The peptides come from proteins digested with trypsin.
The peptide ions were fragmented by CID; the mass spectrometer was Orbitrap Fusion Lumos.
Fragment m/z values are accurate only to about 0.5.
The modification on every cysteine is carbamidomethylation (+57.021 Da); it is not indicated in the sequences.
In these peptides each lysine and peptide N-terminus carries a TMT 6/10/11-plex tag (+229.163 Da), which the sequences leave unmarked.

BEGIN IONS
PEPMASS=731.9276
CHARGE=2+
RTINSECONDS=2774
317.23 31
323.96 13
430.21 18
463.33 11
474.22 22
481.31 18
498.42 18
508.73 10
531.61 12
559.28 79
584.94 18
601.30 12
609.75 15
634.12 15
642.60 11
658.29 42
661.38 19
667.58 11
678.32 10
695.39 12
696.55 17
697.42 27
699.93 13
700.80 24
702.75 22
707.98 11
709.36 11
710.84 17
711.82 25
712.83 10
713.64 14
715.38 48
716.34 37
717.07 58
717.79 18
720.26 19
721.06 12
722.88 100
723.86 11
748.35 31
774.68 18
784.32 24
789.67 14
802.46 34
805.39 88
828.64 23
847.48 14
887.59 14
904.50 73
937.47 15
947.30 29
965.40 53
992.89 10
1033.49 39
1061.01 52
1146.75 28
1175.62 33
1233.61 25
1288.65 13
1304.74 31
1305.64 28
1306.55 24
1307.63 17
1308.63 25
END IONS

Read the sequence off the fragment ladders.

In neutral form, the 2+ precursor at m/z 731.9276 has a mass of 1461.841 Da.

y fragments, read from the C-terminus, starting with one water and one proton (19.018):
y? 498.42: +479.40 = residues not identified by this step
y? 661.38: +162.96 = Y
y? 748.35: +86.97 = S
y? 805.39: +57.04 = G
y? 904.50: +99.11 = V
y? 1033.49: +128.99 = E
y? 1146.75: +113.26 = L/I
Delta (MH+ - last y): 316.10 = S with the terminal +229.16

b-ion series, N-terminus onward, starting at 1.007 (a proton):
b1 317.23: +316.22 = S with the terminal +229.16
b2 430.21: +112.98 = L/I
b3 559.28: +129.07 = E
b4 658.29: +99.01 = V
b5 715.38: +57.09 = G
b6 802.46: +87.08 = S
b7 965.40: +162.94 = Y
b9 1175.62: +210.22 = possibly L/I + P (order not shown)
b10 1288.65: +113.03 = L/I
From the last b ion to the whole peptide (MH+ - H2O): 156.19 = R

The steps fix SLEVGSY<gap 210.22>LR, where a mass stands for residues that they leave open. L stands for leucine or isoleucine, which have the same mass.

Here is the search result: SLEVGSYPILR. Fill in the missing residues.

PI weighs 210.137, for the gap of 210.22.
The peptide's calculated mass is 1461.839 Da.

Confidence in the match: almost certain, 99%
Peak annotations:
722.88 → precursor-H2O++
805.39 → y7
559.28 → b3
904.50 → y8
965.40 → b7
715.38 → b5
658.29 → b4
1033.49 → y9
802.46 → b6
1175.62 → b9
317.23 → b1
748.35 → y6
1146.75 → y10
697.42 → b5-H2O
784.32 → b6-H2O
661.38 → y5
481.31 → y4-NH3
498.42 → y4
430.21 → b2
937.47 → a7
1288.65 → b10